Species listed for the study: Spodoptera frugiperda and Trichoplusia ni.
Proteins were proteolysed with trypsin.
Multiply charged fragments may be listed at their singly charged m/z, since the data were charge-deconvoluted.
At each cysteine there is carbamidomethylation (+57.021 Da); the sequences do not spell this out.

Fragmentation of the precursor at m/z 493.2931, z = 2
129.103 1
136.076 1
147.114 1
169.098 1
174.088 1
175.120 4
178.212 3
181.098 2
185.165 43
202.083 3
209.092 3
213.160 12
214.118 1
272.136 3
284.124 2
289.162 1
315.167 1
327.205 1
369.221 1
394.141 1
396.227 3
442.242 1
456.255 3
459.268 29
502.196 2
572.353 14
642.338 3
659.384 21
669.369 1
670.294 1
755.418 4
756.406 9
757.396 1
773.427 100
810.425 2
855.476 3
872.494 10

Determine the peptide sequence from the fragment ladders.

The precursor ion (m/z 493.2931, charge 2+) has a neutral mass of 984.572 Da.

y-ion ladder, read starting at the C-terminus, from H2O plus a proton (19.018):
y1 175.120: +156.102 = R
y2 289.162: +114.042 = N
y4 459.268: +170.106 = a gap that may be A + V, or G + L/I (this step gives no order)
y5 572.353: +113.085 = L/I
y6 659.384: +87.031 = S
y7 773.427: +114.043 = N
y8 872.494: +99.067 = V
From the last y ion to the whole peptide (MH+): 113.08 = L/I

From a start of one proton (1.007), the b ions read from the N-terminal end:
b2 213.160: +212.153 = a gap that may be L/I + V (this step gives no order)
b3 327.205: +114.045 = N

Putting the steps together: LVNSL<gap 170.106>NR. This is not a full sequence. Each L may be isoleucine.

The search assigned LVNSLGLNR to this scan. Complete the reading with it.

170.106: GL, 170.106 by calculation
Peptide mass: 984.572 Da (calculated).

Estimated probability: 99%
Interpreted peaks:
175.120,y1+ +R
289.162,y2+ +N
459.268,y4+ +GL
572.353,y5+ +L
659.384,y6+ +S
773.427,y7+ +N
872.494,y8+ +V
213.160,b2+ +LV
327.205,b3+ +N
272.136,y2-NH3+
442.242,y4-NH3+
755.418,y7-H2O+
756.406,y7-NH3+
855.476,y8-NH3+
396.227,b4-H2O+
185.165,a2+
174.088,internal-NS-CO
202.083,internal-NS
214.118,internal-VN
315.167,internal-NSL